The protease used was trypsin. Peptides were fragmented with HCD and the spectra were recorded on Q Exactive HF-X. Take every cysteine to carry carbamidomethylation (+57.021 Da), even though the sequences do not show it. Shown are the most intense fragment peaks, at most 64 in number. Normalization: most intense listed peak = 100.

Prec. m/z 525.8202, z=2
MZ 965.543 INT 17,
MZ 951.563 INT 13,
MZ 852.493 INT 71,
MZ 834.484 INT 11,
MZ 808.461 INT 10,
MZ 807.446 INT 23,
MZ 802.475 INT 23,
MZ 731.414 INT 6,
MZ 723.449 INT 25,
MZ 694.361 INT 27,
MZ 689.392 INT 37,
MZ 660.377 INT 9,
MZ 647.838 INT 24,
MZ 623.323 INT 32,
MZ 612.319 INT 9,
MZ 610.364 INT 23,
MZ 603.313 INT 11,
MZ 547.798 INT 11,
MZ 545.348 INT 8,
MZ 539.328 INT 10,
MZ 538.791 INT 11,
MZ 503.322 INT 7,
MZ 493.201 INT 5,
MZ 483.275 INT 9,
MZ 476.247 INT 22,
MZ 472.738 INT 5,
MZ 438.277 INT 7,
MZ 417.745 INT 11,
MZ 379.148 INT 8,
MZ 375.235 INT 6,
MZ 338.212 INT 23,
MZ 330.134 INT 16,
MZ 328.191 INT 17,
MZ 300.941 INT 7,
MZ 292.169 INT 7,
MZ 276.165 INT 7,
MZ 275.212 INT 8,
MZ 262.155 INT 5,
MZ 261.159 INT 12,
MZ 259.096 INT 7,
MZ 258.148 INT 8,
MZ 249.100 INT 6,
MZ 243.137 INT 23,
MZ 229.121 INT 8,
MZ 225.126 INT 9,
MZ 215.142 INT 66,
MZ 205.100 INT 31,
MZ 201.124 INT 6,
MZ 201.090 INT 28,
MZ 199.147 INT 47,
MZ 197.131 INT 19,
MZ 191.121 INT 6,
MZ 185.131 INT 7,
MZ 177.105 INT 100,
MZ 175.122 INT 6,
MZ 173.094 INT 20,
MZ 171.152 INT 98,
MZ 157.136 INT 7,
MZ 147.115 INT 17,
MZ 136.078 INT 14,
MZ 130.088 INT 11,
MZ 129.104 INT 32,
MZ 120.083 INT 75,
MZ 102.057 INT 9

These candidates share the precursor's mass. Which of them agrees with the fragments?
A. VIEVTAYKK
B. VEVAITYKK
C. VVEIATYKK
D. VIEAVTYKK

C fits best. Counting the matched b and y ions gives 5 for A, 8 for B, 10 for C and 5 for D.

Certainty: 99%
Fragment ions: 102.057: imm(E), 129.104: y1-18, 130.088: y1-17, 136.078: imm(Y), 147.115: y1, 171.152: a2, 199.147: b2, 261.159: y4-18^2+, 275.212: y2, 328.191: b3, 417.745: y7-18^2+, 438.277: y3, 539.328: y4, 610.364: y5, 723.449: y6, 834.484: y7-18, 852.493: y7, 951.563: y8